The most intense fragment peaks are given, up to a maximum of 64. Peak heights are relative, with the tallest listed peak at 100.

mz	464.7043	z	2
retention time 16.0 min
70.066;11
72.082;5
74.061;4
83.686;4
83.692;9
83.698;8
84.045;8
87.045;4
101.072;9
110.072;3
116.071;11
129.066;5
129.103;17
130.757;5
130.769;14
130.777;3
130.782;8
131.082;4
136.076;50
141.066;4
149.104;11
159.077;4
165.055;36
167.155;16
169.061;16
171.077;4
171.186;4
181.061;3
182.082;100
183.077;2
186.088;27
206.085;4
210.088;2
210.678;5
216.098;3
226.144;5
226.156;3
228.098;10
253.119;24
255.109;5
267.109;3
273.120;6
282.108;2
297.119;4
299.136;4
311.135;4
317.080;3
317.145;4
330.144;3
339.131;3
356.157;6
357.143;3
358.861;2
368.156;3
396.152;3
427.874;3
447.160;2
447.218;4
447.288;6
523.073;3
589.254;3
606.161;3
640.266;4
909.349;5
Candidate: GQSTQSSAY
Assignment confidence: secure, 99%
Not ruled out: none found
Mods: none | Chemical formula: C37H57N11O17 | Share of listed intensity explained: 51% | Bond coverage: 5 of 8 | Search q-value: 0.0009 | Taxon: Homo sapiens | Order not fixed by the main ion series: G1-Q2, T4-S6
Interpreted peaks:
imm(T) 74.06
imm(Q-NH3) 84.05
imm(Q) 101.07
int(SA-CO) 131.08
imm(Y) 136.08
int(SA-H2O) 141.07
int(SA) 159.08
b2-NH3 169.06
y1 182.08
b2 186.09
int(QS) 216.10
y2 253.12
b3-H2O 255.11
b3 273.12
int(QST-H2O) 299.14
int(QST) 317.15
b4-H2O 356.16
b4-NH3 357.14
b6 589.25

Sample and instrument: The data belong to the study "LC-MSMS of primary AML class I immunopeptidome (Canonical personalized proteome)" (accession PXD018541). The material is from Homo sapiens. Recorded for this sample: material: leukemic blasts; clinical group: acute myeloid leukemia; extract: MHC class I peptides. The peptides were analyzed without enzymatic digestion. The instrument in this experiment was Q Exactive HF.